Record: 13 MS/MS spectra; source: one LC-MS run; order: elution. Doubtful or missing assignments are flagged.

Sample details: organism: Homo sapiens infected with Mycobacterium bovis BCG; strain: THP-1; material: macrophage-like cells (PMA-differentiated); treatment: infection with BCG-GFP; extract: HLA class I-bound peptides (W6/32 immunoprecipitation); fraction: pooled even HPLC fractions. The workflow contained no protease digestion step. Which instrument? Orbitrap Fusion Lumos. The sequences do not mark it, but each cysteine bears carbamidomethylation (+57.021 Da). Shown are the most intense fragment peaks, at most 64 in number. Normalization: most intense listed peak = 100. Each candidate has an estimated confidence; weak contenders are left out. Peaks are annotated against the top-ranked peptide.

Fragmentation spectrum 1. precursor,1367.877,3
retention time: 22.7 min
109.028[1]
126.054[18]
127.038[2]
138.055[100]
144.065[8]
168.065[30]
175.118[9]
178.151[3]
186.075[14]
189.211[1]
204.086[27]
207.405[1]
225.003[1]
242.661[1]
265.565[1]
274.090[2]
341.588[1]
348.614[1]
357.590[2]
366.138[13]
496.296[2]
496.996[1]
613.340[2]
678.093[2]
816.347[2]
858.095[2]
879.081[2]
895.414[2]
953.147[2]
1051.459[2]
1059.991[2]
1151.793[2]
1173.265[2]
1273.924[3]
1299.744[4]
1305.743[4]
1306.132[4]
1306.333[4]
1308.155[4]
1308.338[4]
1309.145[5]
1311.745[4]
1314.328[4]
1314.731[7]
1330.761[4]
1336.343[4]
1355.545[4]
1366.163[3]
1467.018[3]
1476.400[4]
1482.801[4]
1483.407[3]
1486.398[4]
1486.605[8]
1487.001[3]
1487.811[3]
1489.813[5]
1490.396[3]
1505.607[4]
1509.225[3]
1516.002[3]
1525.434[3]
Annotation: no ion series assigned
Top candidate: no reliable match

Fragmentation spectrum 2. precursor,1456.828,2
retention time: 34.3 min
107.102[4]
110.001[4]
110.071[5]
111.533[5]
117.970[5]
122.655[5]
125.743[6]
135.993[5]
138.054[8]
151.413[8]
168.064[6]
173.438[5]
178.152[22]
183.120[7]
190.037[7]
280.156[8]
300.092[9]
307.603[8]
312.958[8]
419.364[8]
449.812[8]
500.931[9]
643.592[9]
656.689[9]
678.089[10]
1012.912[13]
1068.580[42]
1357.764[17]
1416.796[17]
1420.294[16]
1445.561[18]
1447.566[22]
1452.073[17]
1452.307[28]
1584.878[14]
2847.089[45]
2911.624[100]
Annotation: no ion series assigned
Top candidate: no confident match

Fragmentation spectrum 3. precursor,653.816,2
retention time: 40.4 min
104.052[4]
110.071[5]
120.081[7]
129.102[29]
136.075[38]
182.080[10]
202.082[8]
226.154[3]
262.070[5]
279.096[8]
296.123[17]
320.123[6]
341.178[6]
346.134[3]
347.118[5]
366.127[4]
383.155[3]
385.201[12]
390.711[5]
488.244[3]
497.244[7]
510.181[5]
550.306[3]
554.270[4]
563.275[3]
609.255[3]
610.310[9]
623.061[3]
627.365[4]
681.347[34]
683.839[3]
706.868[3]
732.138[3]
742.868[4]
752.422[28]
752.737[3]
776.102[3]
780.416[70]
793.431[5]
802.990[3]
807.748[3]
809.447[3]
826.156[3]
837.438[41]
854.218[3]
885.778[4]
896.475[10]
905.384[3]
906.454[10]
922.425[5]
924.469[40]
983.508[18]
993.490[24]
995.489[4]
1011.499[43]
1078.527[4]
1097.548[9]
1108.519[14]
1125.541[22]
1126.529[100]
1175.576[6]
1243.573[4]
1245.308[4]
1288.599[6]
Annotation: 104.052 immonium M, 136.075 immonium Y, 182.080 y1, 202.082 internal SN, 279.096 y2-NH3, 296.123 y2, 341.178 b6^2+, 346.134 internal GSSN, 366.127 y3-NH3, 383.155 y3, 385.201 b3, 390.711 b7^2+, 497.244 b10-H2O^2+, 510.181 y5-NH3, 550.306 internal PRPQA, 554.270 b11-H2O^2+, 563.275 b11^2+, 609.255 y6-NH3, 610.310 b5, 681.347 b6, 752.422 a7, 780.416 b7, 809.447 a8, 837.438 b8, 896.475 a9, 906.454 b9-H2O, 922.425 y9, 924.469 b9, 983.508 a10, 993.490 b10-H2O, 1011.499 b10, 1078.527 y10, 1097.548 a11, 1108.519 b11-NH3, 1125.541 b11, 1175.576 y11
Top candidate: MPRPQAVGSSNY - 99%
Modified residues: none | Protein match: BRISC complex subunit Abraxas 2 (ABRAXAS2, Q15018)

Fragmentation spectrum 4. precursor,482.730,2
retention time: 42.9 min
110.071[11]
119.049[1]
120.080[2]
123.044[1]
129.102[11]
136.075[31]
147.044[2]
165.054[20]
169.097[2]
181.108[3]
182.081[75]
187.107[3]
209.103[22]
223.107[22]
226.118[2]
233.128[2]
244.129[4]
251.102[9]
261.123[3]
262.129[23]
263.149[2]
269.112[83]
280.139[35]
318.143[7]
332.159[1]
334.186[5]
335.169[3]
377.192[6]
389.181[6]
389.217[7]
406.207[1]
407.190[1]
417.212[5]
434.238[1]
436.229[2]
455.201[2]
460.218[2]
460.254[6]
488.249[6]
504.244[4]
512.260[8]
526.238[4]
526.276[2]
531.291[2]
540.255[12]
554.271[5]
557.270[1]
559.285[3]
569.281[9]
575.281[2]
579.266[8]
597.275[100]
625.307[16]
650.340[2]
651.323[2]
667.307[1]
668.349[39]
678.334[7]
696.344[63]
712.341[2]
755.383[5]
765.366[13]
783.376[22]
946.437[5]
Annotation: 110.071 immonium H, 136.075 immonium Y, 169.097 internal AP, 181.108 a2, 182.081 y1, 187.107 internal VS, 209.103 b2, 226.118 internal GVS-H2O, 233.128 internal PY-CO, 244.129 internal GVS, 251.102 y2-H2O, 261.123 internal PY, 262.129 b3-H2O, 269.112 y2, 280.139 b3, 318.143 internal PYG, 332.159 internal APY, 377.192 b4, 389.181 internal APYG, 407.190 y4-H2O, 417.212 internal PYGV, 504.244 internal PYGVS, 512.260 a5, 540.255 b5, 569.281 a6, 579.266 b6-H2O, 597.275 b6, 667.307 y6-H2O, 668.349 a7, 678.334 b7-H2O, 696.344 b7, 755.383 a8, 765.366 b8-H2O, 783.376 b8
Top candidate: HAAPYGVSY - 99%
Modified residues: none | Protein match: BAH and coiled-coil domain-containing protein 1 (BAHCC1, Q9P281)

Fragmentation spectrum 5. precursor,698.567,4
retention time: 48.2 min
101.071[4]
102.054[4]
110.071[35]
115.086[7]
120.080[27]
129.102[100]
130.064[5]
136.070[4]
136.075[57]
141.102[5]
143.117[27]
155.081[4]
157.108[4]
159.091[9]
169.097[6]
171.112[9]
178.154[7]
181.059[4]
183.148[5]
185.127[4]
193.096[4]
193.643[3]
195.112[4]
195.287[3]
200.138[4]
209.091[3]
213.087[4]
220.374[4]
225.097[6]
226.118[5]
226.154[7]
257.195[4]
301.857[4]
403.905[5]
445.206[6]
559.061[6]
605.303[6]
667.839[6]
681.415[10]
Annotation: no ion series assigned
Top candidate: no reliable match

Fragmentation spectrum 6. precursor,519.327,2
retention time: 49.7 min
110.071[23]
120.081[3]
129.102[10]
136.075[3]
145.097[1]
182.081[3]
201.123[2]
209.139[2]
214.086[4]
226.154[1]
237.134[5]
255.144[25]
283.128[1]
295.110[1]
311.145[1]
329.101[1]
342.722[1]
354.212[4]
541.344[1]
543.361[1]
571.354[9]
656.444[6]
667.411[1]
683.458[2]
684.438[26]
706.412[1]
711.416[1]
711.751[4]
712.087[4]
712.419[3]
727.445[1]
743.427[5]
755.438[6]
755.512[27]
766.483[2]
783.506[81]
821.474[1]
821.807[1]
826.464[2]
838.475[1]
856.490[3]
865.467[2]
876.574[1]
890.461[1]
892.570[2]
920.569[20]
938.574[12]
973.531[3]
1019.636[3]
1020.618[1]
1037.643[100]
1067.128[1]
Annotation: 110.071 immonium H, 201.123 internal SL, 237.134 y2-H2O, 255.144 y2, 342.722 b6^2+, 354.212 y3, 543.361 a5, 571.354 b5, 656.444 a6, 667.411 y6, 684.438 b6, 755.512 a7, 766.483 b7-NH3, 783.506 b7, 892.570 a8, 920.569 b8, 1037.643 p
Top candidate: RITSLIVHV - 99%
Modified residues: none | Protein match: Zinc finger protein 260 (ZNF260, Q3ZCT1)

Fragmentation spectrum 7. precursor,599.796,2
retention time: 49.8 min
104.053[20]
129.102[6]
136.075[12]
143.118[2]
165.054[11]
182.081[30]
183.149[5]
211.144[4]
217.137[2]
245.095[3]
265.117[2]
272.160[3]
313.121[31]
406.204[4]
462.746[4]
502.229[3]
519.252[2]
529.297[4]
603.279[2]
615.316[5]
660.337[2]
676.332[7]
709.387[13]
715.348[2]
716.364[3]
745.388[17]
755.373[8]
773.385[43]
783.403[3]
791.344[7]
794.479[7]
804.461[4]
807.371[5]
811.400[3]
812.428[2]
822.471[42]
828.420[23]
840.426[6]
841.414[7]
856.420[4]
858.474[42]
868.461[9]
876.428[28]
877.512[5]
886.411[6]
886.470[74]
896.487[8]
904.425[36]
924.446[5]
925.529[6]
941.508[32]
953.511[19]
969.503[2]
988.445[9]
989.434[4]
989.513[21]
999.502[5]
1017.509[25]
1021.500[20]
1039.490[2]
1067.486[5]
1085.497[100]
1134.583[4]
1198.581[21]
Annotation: 104.053 immonium M, 136.075 immonium Y, 182.081 y1, 183.149 a2, 211.144 b2, 245.095 internal PM[+15.9949], 272.160 internal TGL, 313.121 y2, 502.229 internal PM[+15.9949]KE, 603.279 internal PM[+15.9949]KET, 615.316 b5, 709.387 b7-CH4SO, 716.364 b6, 745.388 a7, 755.373 b7-H2O, 773.385 b7, 822.471 b8-CH4SO, 841.414 y7, 858.474 a8, 868.461 b8-H2O, 886.470 b8, 924.446 y8-CH4SO, 953.511 b9-CH4SO, 988.445 y8, 989.513 a9, 999.502 b9-H2O, 1017.509 b9, 1021.500 y9-CH4SO, 1067.486 y9-H2O, 1085.497 y9, 1198.581 p
Top candidate: LPM[+15.9949]KETGLMY - 99%
Modified residues: oxidation on M3 | Protein match: DNA-dependent protein kinase catalytic subunit (PRKDC, P78527)

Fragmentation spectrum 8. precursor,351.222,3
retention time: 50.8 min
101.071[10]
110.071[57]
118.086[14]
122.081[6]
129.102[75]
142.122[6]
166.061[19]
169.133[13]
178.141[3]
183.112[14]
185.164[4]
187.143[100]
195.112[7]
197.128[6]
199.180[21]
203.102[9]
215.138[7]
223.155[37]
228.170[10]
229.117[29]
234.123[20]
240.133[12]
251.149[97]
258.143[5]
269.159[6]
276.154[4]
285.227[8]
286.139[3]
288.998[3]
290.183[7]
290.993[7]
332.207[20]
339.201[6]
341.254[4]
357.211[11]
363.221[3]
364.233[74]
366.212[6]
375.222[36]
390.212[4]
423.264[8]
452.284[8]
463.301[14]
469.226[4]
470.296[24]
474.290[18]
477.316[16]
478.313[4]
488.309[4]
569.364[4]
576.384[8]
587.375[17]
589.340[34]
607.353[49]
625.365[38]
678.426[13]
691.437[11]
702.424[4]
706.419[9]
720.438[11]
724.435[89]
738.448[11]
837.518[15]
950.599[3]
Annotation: 110.071 immonium H, 118.086 y1, 187.143 a2, 197.128 b2-H2O, 215.138 b2, 229.117 y2-H2O, 341.254 internal LVK, 357.211 y3-H2O, 364.233 internal LLH, 375.222 y3, 463.301 internal LHLV, 470.296 internal LVKE, 474.290 y4, 477.316 internal LLHL, 478.313 internal HLVK, 569.364 y5-H2O, 587.375 y5, 706.419 y6-H2O, 724.435 y6, 837.518 y7, 950.599 y8
Top candidate: TLLHLVKEV - 99%
Modified residues: none | Protein match: Protein DOP1B (DOP1B, Q9Y3R5)

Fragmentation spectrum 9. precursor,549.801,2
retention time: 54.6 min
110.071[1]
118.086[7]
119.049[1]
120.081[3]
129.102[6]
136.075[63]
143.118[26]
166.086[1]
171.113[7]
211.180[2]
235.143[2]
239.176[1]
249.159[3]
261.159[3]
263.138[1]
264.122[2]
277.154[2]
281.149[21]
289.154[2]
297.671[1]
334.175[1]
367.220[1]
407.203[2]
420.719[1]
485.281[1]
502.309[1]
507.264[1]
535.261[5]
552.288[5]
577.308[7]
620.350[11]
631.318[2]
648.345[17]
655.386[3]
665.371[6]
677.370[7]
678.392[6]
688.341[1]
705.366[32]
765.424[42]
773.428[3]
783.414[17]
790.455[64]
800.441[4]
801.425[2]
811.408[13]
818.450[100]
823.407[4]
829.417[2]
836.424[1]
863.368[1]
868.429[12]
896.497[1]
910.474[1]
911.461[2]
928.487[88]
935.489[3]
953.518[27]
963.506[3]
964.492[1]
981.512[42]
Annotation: 118.086 y1, 136.075 immonium Y, 143.118 a2, 171.113 b2, 249.159 internal LY-CO, 263.138 y2-H2O, 277.154 internal LY, 281.149 y2, 289.154 b5^2+, 334.175 b3, 407.203 internal YSR, 485.281 internal SRQL, 535.261 internal YSRQ, 577.308 b5, 677.370 a6, 678.392 y5, 688.341 b6-NH3, 705.366 b6, 765.424 y6, 790.455 a7, 800.441 b7-H2O, 801.425 b7-NH3, 818.450 b7, 910.474 y7-H2O, 911.461 y7-NH3, 928.487 y7, 953.518 a8, 963.506 b8-H2O, 964.492 b8-NH3, 981.512 b8
Top candidate: GLYSRQLYV - 99%
Modified residues: none | Protein match: Ubiquitin-like modifier-activating enzyme 1 (UBA1, P22314)

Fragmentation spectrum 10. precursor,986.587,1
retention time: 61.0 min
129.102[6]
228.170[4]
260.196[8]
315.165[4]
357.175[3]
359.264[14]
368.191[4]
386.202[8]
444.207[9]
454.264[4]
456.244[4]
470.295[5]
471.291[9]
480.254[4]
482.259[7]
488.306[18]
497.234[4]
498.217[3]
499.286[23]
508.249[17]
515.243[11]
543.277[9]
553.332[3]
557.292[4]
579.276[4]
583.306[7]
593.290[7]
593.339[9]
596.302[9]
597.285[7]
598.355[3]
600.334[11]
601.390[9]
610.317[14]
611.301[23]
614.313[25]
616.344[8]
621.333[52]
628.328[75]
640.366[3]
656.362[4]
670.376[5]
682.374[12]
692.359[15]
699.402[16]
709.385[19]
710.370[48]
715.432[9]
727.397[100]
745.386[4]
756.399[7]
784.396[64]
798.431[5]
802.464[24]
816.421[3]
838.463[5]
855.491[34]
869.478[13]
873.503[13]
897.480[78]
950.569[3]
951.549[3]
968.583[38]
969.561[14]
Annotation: 228.170 internal VK, 260.196 y2, 315.165 internal LSN, 357.175 internal NLE, 359.264 y3, 368.191 b4-H2O, 386.202 b4, 444.207 internal SNLE, 456.244 internal NLEV, 470.295 y4-H2O, 471.291 a5, 482.259 b5-NH3, 488.306 y4, 499.286 b5, 600.334 a6, 601.390 y5, 610.317 b6-H2O, 611.301 b6-NH3, 628.328 b6, 699.402 a7, 709.385 b7-H2O, 710.370 b7-NH3, 715.432 y6, 727.397 b7, 802.464 y7, 838.463 b8-NH3, 855.491 b8, 968.583 p-H2O, 969.561 p-NH3
Top candidate: ALSNLEVKL - 99%
Modified residues: none | Protein match: Fermitin family homolog 3 (FERMT3, Q86UX7)

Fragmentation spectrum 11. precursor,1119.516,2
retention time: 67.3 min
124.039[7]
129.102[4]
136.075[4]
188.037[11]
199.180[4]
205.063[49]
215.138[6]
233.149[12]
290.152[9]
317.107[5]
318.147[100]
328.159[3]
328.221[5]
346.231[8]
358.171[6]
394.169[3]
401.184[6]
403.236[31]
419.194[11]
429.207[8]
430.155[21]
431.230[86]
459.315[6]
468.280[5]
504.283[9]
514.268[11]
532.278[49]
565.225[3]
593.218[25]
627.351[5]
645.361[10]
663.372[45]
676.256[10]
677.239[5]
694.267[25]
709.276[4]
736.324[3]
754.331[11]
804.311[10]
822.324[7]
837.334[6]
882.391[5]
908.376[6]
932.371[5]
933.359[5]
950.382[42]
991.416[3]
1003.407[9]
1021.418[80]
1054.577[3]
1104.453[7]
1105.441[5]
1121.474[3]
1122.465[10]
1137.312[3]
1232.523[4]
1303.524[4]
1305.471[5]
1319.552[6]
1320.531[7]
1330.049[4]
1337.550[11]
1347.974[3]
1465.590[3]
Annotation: no ion series assigned
Top candidate: unknown

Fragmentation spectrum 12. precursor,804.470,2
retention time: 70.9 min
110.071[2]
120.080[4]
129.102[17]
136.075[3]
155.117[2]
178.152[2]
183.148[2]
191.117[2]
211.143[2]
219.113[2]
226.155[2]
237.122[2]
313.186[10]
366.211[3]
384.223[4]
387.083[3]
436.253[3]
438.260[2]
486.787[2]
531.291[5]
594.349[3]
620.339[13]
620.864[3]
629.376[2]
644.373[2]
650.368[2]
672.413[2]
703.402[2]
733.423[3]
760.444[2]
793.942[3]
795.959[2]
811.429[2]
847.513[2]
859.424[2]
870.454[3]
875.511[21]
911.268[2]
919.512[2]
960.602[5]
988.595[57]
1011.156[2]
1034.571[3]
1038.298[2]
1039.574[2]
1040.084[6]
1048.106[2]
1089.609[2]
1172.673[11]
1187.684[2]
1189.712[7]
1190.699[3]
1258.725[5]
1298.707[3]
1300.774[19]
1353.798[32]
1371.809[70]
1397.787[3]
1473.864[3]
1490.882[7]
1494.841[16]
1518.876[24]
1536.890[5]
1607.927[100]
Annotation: 120.080 immonium F, 136.075 immonium Y, 183.148 a2, 211.143 b2, 219.113 y2-H2O, 237.122 y2, 313.186 internal PSK, 384.223 internal PSKA, 436.253 y4, 438.260 b7^2+, 531.291 internal PSKAF, 620.339 y6, 629.376 b5, 733.423 y7, 795.959 p-NH3^2+, 847.513 a7, 875.511 b7, 960.602 a8, 988.595 b8, 1172.673 b10, 1298.707 y11, 1300.774 b11, 1353.798 b12-H2O, 1371.809 b12, 1397.787 y12, 1490.882 a13, 1494.841 y13, 1518.876 b13, 1607.927 p
Top candidate: IPVYRFVLPSKAFA - 99%
Modified residues: none | Protein match: Platelet glycoprotein 4 (CD36, P16671)

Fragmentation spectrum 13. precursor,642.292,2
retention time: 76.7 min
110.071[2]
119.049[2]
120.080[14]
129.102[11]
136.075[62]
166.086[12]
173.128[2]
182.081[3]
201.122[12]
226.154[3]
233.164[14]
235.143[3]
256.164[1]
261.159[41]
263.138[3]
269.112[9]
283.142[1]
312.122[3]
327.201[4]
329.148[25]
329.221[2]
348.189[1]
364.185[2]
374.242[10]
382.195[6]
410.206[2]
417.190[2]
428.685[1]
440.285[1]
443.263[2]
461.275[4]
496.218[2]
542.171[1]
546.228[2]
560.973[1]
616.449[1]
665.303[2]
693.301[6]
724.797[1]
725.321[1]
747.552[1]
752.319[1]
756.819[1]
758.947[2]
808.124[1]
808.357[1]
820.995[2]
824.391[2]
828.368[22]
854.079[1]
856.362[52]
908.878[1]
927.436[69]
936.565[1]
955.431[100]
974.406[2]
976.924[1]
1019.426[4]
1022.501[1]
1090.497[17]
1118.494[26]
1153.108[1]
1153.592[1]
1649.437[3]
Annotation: 120.080 immonium F, 136.075 immonium Y, 166.086 y1, 235.143 internal YV-CO, 263.138 internal YV, 329.148 y2, 410.206 y3-H2O, 417.190 b3, 428.685 b6^2+, 546.228 b4, 665.303 a5, 693.301 b5, 828.368 a6, 856.362 b6, 927.436 a7, 955.431 b7, 1090.497 a8, 1118.494 b8
Top candidate: MEREFYVYF - 99%
Modified residues: none | Protein match: HAUS augmin-like complex subunit 3 (HAUS3, Q68CZ6)